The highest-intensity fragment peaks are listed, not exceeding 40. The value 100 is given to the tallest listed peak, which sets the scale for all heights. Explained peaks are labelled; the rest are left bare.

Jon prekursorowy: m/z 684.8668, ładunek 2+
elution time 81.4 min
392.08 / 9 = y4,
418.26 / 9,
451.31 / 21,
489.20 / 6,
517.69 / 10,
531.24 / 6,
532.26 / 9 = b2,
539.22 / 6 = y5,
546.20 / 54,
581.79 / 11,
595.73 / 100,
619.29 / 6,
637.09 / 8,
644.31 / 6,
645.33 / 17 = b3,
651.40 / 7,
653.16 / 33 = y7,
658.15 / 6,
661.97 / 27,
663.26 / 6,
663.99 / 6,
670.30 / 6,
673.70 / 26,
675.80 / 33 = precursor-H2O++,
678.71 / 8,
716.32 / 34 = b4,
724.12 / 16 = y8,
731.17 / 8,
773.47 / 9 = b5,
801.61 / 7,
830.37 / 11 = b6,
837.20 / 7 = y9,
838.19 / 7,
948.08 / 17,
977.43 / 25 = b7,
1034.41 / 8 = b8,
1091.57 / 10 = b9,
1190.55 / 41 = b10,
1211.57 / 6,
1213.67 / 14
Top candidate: [+304.2071]-NLLAGGFGGVC[+57.0215] [confident]
Modifications: a TMTpro tag on the N-terminus and carbamidomethylation on C11
Formula: C54[13C]7H98N14[15N]2O17S
Monoisotopic mass: 1367.7192 Da
Precursor mass error: -0.1 ppm
Intensity explained: 41%
Cleavages seen: 9 of 10

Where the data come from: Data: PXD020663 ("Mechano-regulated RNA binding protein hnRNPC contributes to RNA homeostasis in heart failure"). The analysed material came from Homo sapiens. The digest was prepared with trypsin. Instrument: Orbitrap Fusion Lumos (fragmentation by CID). Low-resolution MS/MS; allow 0.5 m/z on fragment masses.